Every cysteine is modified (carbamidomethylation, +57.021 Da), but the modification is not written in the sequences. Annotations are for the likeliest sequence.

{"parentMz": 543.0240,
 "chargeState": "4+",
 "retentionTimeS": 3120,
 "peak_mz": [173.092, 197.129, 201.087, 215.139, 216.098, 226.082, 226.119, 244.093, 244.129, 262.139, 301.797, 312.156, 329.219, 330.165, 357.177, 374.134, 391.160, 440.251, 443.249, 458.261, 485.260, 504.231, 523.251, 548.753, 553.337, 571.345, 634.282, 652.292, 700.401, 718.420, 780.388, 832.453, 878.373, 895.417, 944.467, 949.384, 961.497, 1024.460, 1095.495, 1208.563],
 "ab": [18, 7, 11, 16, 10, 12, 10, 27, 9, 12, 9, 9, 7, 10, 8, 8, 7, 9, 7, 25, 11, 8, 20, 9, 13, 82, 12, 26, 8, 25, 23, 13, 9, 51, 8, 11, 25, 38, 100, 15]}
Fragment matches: 262.14 y2 | 523.25 y4 | 652.29 y5 | 780.39 y6 | 895.42 y7 | 1024.46 y8 | 1095.50 y9 | 329.22 b3 | 458.26 b4 | 571.35 b5 | 718.42 b6 | 832.45 b7 | 961.50 b8 | 244.13 y2-H2O | 634.28 y5-H2O | 440.25 b4-H2O | 553.34 b5-H2O | 700.40 b6-H2O | 944.47 b8-NH3 | 173.09 internal AE-CO | 201.09 internal AE | 216.10 internal NE-CO | 226.08 internal NE-H2O | 244.09 internal NE | 312.16 internal SLE-H2O | 330.17 internal SLE | 357.18 internal NEI | 391.16 internal FNE | 443.25 internal SLEL
Proposed peptides:
#1 KSLELFNEIAEDKENFDK, 99%
Molecular formula: C96H149N23O34; Precursor error: +1.5 ppm; Share of listed intensity explained: 85%; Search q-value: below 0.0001; Neutral mass: 2168.067 Da; Stretches of unproven order: K1-L3, N15-F16, D17-K18

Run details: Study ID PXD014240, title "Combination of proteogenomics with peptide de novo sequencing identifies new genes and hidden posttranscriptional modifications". The biological material was derived from Sordaria macrospora. Protease used: trypsin.